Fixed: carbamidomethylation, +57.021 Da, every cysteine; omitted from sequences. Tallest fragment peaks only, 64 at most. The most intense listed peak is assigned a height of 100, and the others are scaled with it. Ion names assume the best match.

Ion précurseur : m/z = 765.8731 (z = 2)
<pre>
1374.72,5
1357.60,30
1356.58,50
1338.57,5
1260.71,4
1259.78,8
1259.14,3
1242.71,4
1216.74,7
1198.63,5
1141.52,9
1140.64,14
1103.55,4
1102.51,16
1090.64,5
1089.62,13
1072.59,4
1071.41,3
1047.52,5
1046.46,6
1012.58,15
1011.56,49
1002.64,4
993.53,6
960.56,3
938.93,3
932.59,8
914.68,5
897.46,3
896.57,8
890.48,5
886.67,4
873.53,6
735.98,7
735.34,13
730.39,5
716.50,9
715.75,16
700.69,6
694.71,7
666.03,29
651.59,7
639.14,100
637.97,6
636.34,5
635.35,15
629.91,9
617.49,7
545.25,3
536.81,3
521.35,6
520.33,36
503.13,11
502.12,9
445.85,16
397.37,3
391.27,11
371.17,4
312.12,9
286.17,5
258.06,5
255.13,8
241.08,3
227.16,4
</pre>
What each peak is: 391.27 y3, 520.33 y4, 635.35 y5, 890.48 y7, 445.85 y7^2, 639.14 y11^2, 255.13 b2, 312.12 b3, 896.57 b8, 1011.56 b9, 1140.64 b10, 1356.58 b12, 873.53 y7-17, 1089.62 y9-17, 629.91 y11-18^2, 993.53 b9-18, 227.16 a2, 397.37 a4, 521.35 y4+i, 636.34 y5+i, 897.46 b8+i, 1012.58 b9+i, 1090.64 y9-17+i, 1141.52 b10+i, 1357.60 b12+i
Call: [Delta:H(2)C(2)]-VEGISEVRDETDR, 80%
Measured neutral mass: 1529.732 Da

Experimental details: The sample under study is from Bacillus subtilis subsp. subtilis str. 168. The sample: strain: 168; material: cells; medium: LB; extract: anti-FLAG affinity pull-down, in-gel tryptic digest. The digesting enzyme was trypsin. These spectra were measured on Q Exactive Plus. MS2 resolution: low (0.5 m/z tolerance).